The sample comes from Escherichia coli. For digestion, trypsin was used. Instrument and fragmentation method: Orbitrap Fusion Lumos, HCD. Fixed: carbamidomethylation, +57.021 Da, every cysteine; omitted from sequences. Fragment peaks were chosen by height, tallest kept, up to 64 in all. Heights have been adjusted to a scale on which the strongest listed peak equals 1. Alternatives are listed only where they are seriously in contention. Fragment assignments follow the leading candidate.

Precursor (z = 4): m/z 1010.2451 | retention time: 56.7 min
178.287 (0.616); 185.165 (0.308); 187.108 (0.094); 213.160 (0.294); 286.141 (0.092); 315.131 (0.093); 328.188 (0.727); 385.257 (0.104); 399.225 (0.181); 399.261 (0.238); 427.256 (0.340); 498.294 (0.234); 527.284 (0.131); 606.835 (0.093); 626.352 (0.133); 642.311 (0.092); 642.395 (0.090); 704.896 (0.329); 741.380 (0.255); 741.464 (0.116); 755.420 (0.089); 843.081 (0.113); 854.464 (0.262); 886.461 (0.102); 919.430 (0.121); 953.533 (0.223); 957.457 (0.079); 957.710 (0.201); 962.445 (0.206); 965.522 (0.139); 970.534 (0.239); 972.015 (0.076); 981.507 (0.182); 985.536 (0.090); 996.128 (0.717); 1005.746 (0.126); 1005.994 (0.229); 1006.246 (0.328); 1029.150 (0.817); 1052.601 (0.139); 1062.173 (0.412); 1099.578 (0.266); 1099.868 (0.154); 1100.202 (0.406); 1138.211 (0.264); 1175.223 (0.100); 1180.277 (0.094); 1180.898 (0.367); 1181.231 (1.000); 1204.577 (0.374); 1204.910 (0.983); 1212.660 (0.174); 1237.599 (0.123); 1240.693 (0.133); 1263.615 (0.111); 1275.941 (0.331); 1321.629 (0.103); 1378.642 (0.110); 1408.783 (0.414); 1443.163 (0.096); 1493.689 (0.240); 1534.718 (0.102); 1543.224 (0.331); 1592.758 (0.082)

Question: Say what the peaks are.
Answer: y3 +PLR = 385.26; y5 +KE = 642.40; y6 +V = 741.46; y9 +GGD = 970.53; y10 +E = 1099.58; y11 +I = 1212.66; y11^2 = 606.84; y13 +PV = 1408.78; y13^2 = 704.90; y14^2 +T = 755.42; y16^2 +MM = 886.46; y23^2 = 1263.62; y25^2 +DD = 1378.64; y25^3 = 919.43; y26^2 +E = 1443.16; y26^3 = 962.45; y27^2 +T = 1493.69; y27^3 = 996.13; y28^2 +V = 1543.22; y28^3 = 1029.15; y29^2 +V = 1592.76; y29^3 = 1062.17; y30^3 +L = 1099.87; y31^3 +D = 1138.21; y32^3 +Q = 1180.90; y33^3 +A = 1204.58; y34^3 +V = 1237.60; y35^3 +D = 1275.94; b2 +LV = 213.16; b3 +D = 328.19; b4 +V = 427.26; b5 +A = 498.29; b6 +Q = 626.35; b7 +D = 741.38; b8 +L = 854.46; b9 +V = 953.53; b10 +V = 1052.60; b28^2 = 1534.72; a2 = 185.17; a4 = 399.26; precursor-18^4 = 1005.75; precursor-17^4 = 1005.99; internal DVA = 286.14; internal AQD = 315.13; internal VIEG = 399.23; precursor-17^4 isotope = 1006.25; y30^3 isotope = 1100.20; y32^3 isotope = 1181.23; y33^3 isotope = 1204.91

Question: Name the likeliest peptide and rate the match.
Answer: LVDVAQDLVVTEDDCGTHEGIMMTPVIEGGDVKEPLR
Certainty: 99%

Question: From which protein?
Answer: DNA-directed RNA polymerase subunit beta' (rpoC, P0A8T8), residues 800 to 836.

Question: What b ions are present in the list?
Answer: b2, b3, b4, b5, b6, b7, b8, b9, b10 and b28.

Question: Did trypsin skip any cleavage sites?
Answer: Total missed: 1 (after K33).

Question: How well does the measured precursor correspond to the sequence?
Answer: With a calculated m/z of 1010.2431, the error comes to +2.0 ppm.